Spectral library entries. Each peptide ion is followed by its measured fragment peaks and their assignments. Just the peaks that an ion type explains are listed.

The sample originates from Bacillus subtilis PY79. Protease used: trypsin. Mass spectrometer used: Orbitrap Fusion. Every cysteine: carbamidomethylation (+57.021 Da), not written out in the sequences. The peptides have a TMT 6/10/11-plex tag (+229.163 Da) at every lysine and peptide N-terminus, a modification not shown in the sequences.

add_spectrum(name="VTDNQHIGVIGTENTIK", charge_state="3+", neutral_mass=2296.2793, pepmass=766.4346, mz=[110.071,230.171,329.239,376.277,489.361,545.315,659.358,704.452,759.422,787.418,896.482,924.477,991.565,1037.558,1094.580,1104.649,1165.661,1193.649,1260.740], int=[53,54,8,46,41,20,27,10,23,100,40,68,23,12,41,13,11,8,12], annotation=["imm H","whole tag","b1","y1","y2","b3","b4","y4","a5","b5","a6","b6","y7","b7","b8","y8","a9","b9","y10"])
Match probability: 99%